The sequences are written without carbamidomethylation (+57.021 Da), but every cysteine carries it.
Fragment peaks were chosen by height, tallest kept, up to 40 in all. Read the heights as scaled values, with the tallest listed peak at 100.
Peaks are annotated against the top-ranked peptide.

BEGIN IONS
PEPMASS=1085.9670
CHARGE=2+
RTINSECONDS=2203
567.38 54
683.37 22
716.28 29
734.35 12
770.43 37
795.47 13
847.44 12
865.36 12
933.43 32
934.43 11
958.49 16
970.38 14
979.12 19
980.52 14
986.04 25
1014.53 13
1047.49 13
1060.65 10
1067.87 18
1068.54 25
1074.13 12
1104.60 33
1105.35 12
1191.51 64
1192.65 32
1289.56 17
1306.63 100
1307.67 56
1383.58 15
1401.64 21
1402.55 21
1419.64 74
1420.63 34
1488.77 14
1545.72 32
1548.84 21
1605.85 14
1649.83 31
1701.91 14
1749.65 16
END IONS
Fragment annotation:
  683.37 y5
  734.35 b7-H2O
  770.43 y6
  847.44 b8-H2O
  865.36 b8
  933.43 y7
  934.43 y7 M+1
  980.52 b9
  986.04 y17++
  1047.49 y8
  1104.60 y9
  1191.51 y10
  1192.65 y10 M+1
  1289.56 y11-NH3
  1306.63 y11
  1307.67 y11 M+1
  1383.58 b13-H2O
  1401.64 b13
  1402.55 b13 M+1
  1419.64 y12
  1420.63 y12 M+1
  1488.77 b14
  1548.84 y13
  1649.83 y14
  1749.65 b16
Top hit: EAYASTEIDSGNYSCTFQK
Confidence: firm, 99%
Molecular formula: C92H135N23O36S | Calculated monoisotopic mass: 2169.9161 Da | Intensity explained: 71% | Backbone bonds with an ion: 12 of 18 | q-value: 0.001 | Organism: Acanthamoeba castellanii | Observed mass: 2169.919 Da

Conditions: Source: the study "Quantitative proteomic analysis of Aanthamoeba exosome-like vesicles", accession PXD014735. In terms of species, the sample is from Acanthamoeba castellanii. The sample: strain: ATCC 30010; material: extracellular vesicles from culture supernatant; medium: PYG medium (proteose peptone yeast extract glucose); extract: exosome-like vesicle protein, trypsin digest, desalted. Proteins were proteolysed with trypsin. Fragment spectra were generated by CID and measured on LTQ Orbitrap. Fragments were measured at unit resolution, so match them within 0.5 m/z.